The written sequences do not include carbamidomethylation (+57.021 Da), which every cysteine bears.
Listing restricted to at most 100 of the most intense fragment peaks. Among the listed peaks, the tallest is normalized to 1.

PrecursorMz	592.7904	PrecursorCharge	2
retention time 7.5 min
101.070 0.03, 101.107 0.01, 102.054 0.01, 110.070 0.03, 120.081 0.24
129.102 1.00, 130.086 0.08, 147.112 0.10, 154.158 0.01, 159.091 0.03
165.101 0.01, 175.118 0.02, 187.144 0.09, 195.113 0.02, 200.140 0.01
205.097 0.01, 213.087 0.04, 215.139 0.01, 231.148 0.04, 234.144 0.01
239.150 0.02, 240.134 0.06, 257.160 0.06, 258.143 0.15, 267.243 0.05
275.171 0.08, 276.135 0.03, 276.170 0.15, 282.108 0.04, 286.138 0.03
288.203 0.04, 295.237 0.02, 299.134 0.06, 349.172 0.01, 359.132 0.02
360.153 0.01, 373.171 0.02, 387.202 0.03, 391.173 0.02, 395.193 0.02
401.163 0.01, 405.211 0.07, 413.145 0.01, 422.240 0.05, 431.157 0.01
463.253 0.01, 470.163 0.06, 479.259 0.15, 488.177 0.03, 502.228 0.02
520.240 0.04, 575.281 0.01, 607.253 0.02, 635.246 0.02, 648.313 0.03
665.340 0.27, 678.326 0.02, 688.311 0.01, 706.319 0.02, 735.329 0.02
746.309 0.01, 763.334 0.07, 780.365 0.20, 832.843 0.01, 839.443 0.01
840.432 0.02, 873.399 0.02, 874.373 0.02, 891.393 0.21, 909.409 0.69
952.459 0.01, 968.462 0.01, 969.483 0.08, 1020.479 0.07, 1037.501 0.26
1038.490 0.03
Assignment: FKEDWGFQK
Confidence in the match: 99%
PTMs: none | Elemental formula: C57H77N13O15 | Calculated monoisotopic mass: 1183.5662 Da | Explained intensity: 82% | Bonds covered: 8 of 8 | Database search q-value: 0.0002
What each peak is: 147.112 is y1 | 275.171 is y2 | 422.240 is y3 | 479.259 is y4 | 240.134 is y4 2+ | 665.340 is y5 | 780.365 is y6 | 909.409 is y7 | 1037.501 is y8 | 276.170 is b2 | 405.211 is b3 | 520.240 is b4 | 706.319 is b5 | 763.334 is b6 | 129.102 is y1-H2O | 130.086 is y1-NH3 | 257.160 is y2-H2O | 258.143 is y2-NH3 | 648.313 is y5-NH3 | 891.393 is y7-H2O | 1020.479 is y8-NH3 | 387.202 is b3-H2O | 502.228 is b4-H2O | 688.311 is b5-H2O | 746.309 is b6-NH3 | 373.171 is b6-H2O 2+ | 678.326 is a5 | 205.097 is int GF | 276.135 is int FQ | 359.132 is int DWG | 391.173 is int WGF | 413.145 is int EDW-H2O | 431.157 is int EDW | 488.177 is int EDWG | 101.070 is imm(Q) | 101.107 is imm(K) | 102.054 is imm(E) | 120.081 is imm(F) | 159.091 is imm(W)

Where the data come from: Recorded for this sample: material: cells. Proteolysis was carried out with trypsin. MS/MS acquired on Orbitrap Fusion Lumos.